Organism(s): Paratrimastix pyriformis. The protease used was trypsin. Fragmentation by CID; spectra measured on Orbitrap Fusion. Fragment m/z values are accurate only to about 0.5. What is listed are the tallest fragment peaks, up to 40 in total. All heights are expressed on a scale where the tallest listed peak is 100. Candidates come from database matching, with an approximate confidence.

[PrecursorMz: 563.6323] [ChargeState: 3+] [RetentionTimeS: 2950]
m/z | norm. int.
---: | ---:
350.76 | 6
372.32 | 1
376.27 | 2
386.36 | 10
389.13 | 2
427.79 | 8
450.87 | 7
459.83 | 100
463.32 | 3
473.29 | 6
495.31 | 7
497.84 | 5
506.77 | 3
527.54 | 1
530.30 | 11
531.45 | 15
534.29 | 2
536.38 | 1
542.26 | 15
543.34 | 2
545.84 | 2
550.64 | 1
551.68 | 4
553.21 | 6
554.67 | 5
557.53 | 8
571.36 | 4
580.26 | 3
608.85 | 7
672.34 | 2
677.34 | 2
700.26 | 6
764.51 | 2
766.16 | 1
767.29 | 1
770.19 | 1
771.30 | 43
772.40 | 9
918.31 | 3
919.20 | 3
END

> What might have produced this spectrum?
(+229.16)-EGHFAPGSM(+15.99)GPK(+229.16) [very strong, 99%]

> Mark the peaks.
y7^2+ 459.83; b5 771.30; y3 530.30; b5^2+ 386.36; b5 M+1 772.40; y8^2+ 495.31; b10^2+ 608.85; b4 700.26; y2 473.29; b3 553.21; b4^2+ 350.76; b9^2+ 580.26; b7^2+ 463.32; y7 918.31; b8^2+ 506.77; y4 677.34